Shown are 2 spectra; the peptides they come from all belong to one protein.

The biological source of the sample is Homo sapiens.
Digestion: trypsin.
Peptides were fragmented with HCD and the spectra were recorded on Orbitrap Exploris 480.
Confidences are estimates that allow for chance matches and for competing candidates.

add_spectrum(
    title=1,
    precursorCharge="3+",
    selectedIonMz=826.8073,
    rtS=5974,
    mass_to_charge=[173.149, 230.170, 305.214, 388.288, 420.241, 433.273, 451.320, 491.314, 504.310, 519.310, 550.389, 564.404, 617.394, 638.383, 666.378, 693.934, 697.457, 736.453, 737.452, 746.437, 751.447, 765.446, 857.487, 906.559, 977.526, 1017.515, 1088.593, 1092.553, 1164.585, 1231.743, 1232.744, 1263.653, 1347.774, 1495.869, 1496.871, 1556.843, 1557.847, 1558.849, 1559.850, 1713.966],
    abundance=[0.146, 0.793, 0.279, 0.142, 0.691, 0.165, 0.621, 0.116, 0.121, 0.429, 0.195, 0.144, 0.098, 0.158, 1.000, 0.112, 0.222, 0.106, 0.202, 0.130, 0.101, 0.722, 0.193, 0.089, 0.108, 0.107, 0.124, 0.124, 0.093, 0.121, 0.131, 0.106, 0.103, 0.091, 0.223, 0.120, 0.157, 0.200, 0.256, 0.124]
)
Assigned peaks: 451.320: y1 +K[TMTpro]; 550.389: y2 +V; 697.457: y3 +F; 693.934: y6++ +K[TMTpro]QE; 751.447: y7++ +D; 1713.966: y9 +PD; 857.487: y9++; 420.241: b1 +[TMTpro]-D; 519.310: b2 +V; 666.378: b3 +F; 765.446: b4 +V; 977.526: b6 +PD; 1092.553: b7 +D; 491.314: a2; 638.383: a3; 737.452: a4; 1017.515: PDDK[TMTpro]QE internal; 305.214: cleaved tag
Putative peptide: [TMTpro]-DVFVPDDK[TMTpro]QEFVK[TMTpro]
Estimated confidence: 99%
Likely also present: [TMTpro]-QALEGLGDLK[TMTpro], 2+, precursor 826.50. Ions: 504.310: b2; 564.404: y2; 617.394: b3; 736.453: y4; 746.437: b4; 906.559: y6; 1088.593: b8

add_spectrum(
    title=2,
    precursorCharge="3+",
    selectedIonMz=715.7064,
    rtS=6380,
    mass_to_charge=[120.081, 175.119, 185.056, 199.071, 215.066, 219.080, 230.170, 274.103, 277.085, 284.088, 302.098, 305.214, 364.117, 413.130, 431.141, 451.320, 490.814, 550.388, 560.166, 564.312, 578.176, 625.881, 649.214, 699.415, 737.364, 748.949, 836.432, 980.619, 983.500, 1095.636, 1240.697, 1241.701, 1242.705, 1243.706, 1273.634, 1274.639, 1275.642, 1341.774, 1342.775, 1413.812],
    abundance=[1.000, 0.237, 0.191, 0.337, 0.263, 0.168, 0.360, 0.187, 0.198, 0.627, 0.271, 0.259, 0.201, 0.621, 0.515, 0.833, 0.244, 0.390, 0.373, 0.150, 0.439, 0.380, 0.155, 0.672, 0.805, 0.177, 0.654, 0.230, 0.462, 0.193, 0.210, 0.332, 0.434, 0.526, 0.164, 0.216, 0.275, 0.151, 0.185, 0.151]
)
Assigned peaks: 451.320: y1 +K[TMTpro]; 980.619: y5; 490.814: y5++; 625.881: y9++; 699.415: y10++ +F; 748.949: y11++ +V; 215.066: b2 +[Acetyl]-GD; 302.098: b3 +S; 431.141: b4 +E; 578.176: b5 +M[Oxidation]; 649.214: b6 +A; 284.088: b3-H2O; 413.130: b4-H2O; 560.166: b5-H2O; 274.103: a3; 219.080: M[Oxidation]A internal; 277.085: EM[Oxidation] internal; 364.117: SEM[Oxidation] internal; 120.081: Imm-F; 305.214: cleaved tag
Putative peptide: [Acetyl]-GDSEM[Oxidation]AVFGAAAPYLRK[TMTpro]
Estimated confidence: 99%

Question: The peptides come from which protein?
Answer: Myosin-7 (MYH7, P12883).